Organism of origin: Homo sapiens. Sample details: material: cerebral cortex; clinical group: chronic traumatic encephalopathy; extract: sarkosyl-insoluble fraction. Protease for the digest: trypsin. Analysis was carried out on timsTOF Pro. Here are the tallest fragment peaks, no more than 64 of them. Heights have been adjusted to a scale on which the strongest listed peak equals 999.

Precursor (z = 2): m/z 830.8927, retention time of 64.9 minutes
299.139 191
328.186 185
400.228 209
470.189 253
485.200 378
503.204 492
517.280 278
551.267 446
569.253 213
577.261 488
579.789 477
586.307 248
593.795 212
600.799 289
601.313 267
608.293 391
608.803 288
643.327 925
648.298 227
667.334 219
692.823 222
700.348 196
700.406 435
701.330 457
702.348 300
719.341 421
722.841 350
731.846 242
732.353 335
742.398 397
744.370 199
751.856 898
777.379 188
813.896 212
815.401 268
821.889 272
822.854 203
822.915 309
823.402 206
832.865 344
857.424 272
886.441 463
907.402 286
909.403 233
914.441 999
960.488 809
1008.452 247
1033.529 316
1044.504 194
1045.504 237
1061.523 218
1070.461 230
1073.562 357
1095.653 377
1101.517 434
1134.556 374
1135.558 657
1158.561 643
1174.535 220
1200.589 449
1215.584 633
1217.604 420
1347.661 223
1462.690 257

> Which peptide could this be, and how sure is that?
SATGEGPFGDVGWAGPR [0.99]

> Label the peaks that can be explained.
299.139 is b_4-18, 400.228 is y_4, 485.200 is b_6-18, 503.204 is b_6, 579.789 is y_11^2+, 586.307 is y_5, 608.293 is y_12^2+, 643.327 is y_6, 692.823 is y_14-17^2+, 701.330 is y_14^2+, 742.398 is y_7, 751.856 is y_15^2+, 821.889 is prec-18^2+, 857.424 is y_8, 914.441 is y_9, 1044.504 is y_10-17, 1045.504 is y_10-17 iso1, 1061.523 is y_10, 1158.561 is y_11, 1215.584 is y_12
Probable second peptide in the scan: VEVDGSIMEGGGQILR, 2+, precursor 830.43. Ions: 328.186 is b_3, 700.348 is b_7, 700.406 is y_7, 960.488 is y_9